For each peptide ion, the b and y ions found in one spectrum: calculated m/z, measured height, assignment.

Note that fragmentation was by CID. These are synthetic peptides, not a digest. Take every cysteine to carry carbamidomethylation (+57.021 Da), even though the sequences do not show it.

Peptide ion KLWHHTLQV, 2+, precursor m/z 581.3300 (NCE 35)
242.186	5	b2
246.145	7	y2
299.171	1	y5++
351.695	1	b5++
359.229	3	y3
402.219	1	b6++
428.266	6	b3
458.761	8	b7++
460.277	3	y4
517.283	8	y8++
522.791	100	b8++
565.325	16	b4
597.336	12	y5
702.383	10	b5
734.394	9	y6
803.431	6	b6
916.515	25	b7
920.474	9	y7
1033.558	4	y8
1044.574	1	b8

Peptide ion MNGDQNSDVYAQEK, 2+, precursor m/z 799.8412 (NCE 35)
246.091	2	b2
276.155	8	y2
303.112	2	b3
404.214	16	y3
418.139	7	b4
470.225	2	y8++
475.251	48	y4
527.246	2	y9++
546.198	14	b5
591.275	8	y10++
638.314	100	y5
660.241	8	b6
677.299	7	y12++
734.321	20	y13++
737.383	31	y6
747.273	8	b7
852.410	38	y7
862.300	20	b8
939.442	34	y8
961.368	13	b9
1053.485	56	y9
1124.431	12	b10
1181.543	21	y10
1195.468	10	b11
1296.570	11	y11
1323.527	7	b12
1353.592	30	y12
1452.570	5	b13
1467.635	3	y13

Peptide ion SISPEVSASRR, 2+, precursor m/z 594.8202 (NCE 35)
175.119	11	y1
201.123	10	b2
288.155	10	b3
288.664	4	y5++
331.220	2	y2
338.198	41	y6++
385.208	4	b4
418.252	2	y3
451.246	91	y8++
489.289	7	y4
494.762	100	y9++
507.764	3	b10++
514.251	27	b5
551.304	8	y10++
576.321	46	y5
613.319	2	b6
675.390	18	y6
700.351	1	b7
771.388	1	b8
804.432	2	y7
858.420	1	b9
901.485	11	y8
988.517	6	y9
1014.521	21	b10

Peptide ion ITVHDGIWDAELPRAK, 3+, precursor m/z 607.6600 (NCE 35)
215.139	5	b2
218.150	1	y2
226.137	1	b4++
236.156	3	y4++
283.650	1	b5++
292.698	10	y5++
312.161	1	b6++
314.207	2	b3
357.219	10	y6++
374.251	3	y3
392.737	29	y7++
450.251	10	y8++
451.266	7	b4
471.304	83	y4
519.256	19	b9++
543.291	17	y9++
554.775	10	b10++
566.293	10	b5
584.388	42	y5
599.833	9	y10++
619.296	7	b11++
623.315	4	b6
628.343	20	y11++
675.838	6	b12++
685.857	49	y12++
713.430	29	y6
724.364	6	b13++
736.399	20	b7
754.386	100	y13++
784.468	21	y7
802.415	5	b14++
803.920	88	y14++
837.934	5	b15++
854.444	24	y15++
899.495	12	y8
922.478	8	b8
1037.505	17	b9
1085.574	3	y9
1108.542	4	b10
1198.658	1	y10
1237.585	12	b11
1255.679	2	y11
1350.669	1	b12
1370.706	1	y12

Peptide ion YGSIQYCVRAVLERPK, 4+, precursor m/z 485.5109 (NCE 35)
147.113	2	y1
177.108	1	y4+++
200.637	2	y3++
214.803	2	y5+++
221.092	19	b2
244.166	4	y2
247.825	1	y6+++
265.158	1	y4++
271.504	1	y7+++
308.124	8	b3
321.700	4	y5++
323.538	2	y8+++
356.561	8	y9+++
371.235	3	y6++
400.267	16	y3
406.753	2	y7++
409.905	12	y10+++
421.208	9	b4
464.259	60	y11+++
484.804	1	y8++
506.945	51	y12+++
529.309	10	y4
534.338	15	y9++
544.640	36	y13+++
549.267	12	b5
564.269	2	b9++
565.959	5	b14+++
573.651	56	y14+++
592.658	100	y15+++
598.310	12	b15+++
599.787	5	b10++
614.353	33	y10++
642.393	18	y5
649.322	6	b11++
695.885	71	y11++
705.864	1	b12++
712.330	2	b6
741.462	3	y6
759.914	58	y12++
770.385	3	b13++
812.499	1	y7
816.456	3	y13++
848.435	1	b14++
872.361	2	b7
888.483	1	y15++
971.429	1	b8
1067.668	1	y9